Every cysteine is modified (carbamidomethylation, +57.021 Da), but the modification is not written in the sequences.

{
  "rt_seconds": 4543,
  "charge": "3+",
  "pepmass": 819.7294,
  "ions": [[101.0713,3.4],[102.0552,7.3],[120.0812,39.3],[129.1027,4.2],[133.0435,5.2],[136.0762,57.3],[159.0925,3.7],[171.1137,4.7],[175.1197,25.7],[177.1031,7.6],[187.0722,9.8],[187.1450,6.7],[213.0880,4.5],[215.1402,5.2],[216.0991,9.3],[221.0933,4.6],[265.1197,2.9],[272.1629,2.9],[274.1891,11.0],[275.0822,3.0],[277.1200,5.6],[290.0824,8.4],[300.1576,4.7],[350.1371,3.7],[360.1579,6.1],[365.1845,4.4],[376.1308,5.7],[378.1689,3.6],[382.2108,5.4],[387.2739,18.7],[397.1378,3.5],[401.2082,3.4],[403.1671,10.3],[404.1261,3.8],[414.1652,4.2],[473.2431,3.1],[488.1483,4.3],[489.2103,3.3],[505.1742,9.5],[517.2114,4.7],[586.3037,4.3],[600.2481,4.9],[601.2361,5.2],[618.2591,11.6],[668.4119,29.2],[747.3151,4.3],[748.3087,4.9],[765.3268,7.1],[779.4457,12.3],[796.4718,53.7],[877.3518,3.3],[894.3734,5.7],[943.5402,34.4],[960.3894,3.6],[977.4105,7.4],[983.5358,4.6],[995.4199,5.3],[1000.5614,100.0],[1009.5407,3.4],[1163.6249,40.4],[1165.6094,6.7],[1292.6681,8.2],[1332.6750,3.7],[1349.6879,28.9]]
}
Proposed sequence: TNCELFETLGEYGFQN[Ammonia-loss]ALLVR
Probability correct: 70%
Lower-ranked matches: n/a
Neutral mass: 2456.166 Da
Peaks accounted for: 175.1197 [y1]; 274.1891 [y2]; 387.2739 [y3]; 668.4119 [y6]; 796.4718 [y7]; 943.5402 [y8]; 1000.5614 [y9]; 1163.6249 [y10]; 1292.6681 [y11]; 1349.6879 [y12]; 216.0991 [b2]; 376.1308 [b3]; 505.1742 [b4]; 618.2591 [b5]; 765.3268 [b6]; 894.3734 [b7]; 995.4199 [b8]; 779.4457 [y7-NH3]; 983.5358 [y9-NH3]; 1332.6750 [y12-NH3]; 488.1483 [b4-NH3]; 600.2481 [b5-H2O]; 601.2361 [b5-NH3]; 747.3151 [b6-H2O]; 877.3518 [b7-NH3]; 977.4105 [b8-H2O]; 171.1137 [internal-LG]; 187.0722 [internal-GE]; 187.1450 [internal-TL-CO]; 215.1402 [internal-TL]; 221.0933 [internal-YG]; 272.1629 [internal-TLG]; 275.0822 [internal-NC]; 277.1200 [internal-FE]; 290.0824 [internal-CE]; 300.1576 [internal-LGE]; 350.1371 [internal-GEY]; 360.1579 [internal-FET-H2O]; 378.1689 [internal-FET]; 401.2082 [internal-ETLG]; 403.1671 [internal-CEL]; 404.1261 [internal-NCE]; 517.2114 [internal-NCEL]; 101.0713 [immonium Q]; 102.0552 [immonium E]; 120.0812 [immonium F]; 133.0435 [immonium C(cam)]; 136.0762 [immonium Y]

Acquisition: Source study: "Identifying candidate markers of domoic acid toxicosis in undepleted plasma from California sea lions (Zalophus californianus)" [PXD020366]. Species of origin: Zalophus californianus. Sample details: material: plasma, undepleted. The digest was prepared with trypsin. MS used: Orbitrap Fusion Lumos.